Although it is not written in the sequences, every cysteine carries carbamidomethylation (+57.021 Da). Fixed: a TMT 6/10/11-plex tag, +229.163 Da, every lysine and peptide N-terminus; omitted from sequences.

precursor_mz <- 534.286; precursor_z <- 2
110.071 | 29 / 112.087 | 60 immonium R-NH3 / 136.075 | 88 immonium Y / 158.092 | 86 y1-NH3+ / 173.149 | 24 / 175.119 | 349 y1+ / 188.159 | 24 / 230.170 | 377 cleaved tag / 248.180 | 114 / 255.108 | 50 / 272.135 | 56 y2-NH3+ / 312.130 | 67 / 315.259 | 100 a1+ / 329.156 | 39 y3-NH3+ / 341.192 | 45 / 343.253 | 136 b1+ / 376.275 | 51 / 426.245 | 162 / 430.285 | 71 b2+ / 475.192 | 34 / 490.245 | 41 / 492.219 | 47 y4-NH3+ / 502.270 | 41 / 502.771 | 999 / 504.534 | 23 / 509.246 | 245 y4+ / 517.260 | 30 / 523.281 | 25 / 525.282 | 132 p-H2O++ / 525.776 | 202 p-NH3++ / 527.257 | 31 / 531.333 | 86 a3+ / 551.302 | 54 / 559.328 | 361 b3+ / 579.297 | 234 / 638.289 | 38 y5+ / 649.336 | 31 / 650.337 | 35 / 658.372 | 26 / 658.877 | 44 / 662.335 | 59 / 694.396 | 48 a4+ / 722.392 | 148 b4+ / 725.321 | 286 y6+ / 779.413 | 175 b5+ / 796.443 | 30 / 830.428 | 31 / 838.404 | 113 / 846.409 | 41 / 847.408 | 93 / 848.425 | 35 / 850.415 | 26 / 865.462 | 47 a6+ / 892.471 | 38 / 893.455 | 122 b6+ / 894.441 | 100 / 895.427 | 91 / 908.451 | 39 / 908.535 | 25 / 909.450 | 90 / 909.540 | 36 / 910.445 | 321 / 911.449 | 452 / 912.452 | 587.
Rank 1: ISEYGNR (confidence 0.99)
Formula: C43[13C]4H75N12[15N]O15
Calculated monoisotopic mass: 1066.5610 Da
Explained intensity: 43%
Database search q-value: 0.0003
Source protein: Fatty acid synthase subunit alpha (CTHT_0037740, G0S866)
Organism: Chaetomium thermophilum
Observed mass: 1066.557 Da
Residues whose order the peaks leave open: none

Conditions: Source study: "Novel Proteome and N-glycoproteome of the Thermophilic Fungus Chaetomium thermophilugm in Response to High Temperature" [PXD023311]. Sample organism: Thermochaetoides thermophila. Sample details: strain: CGMCC 3.17990; material: mycelium; medium: CCM medium; time: 3 days growth; temperature: 30, 50 and 55 °C mixed in one TMT set; fraction: 17. The sample was digested using trypsin. Fragmentation by HCD; spectra measured on Q Exactive Plus.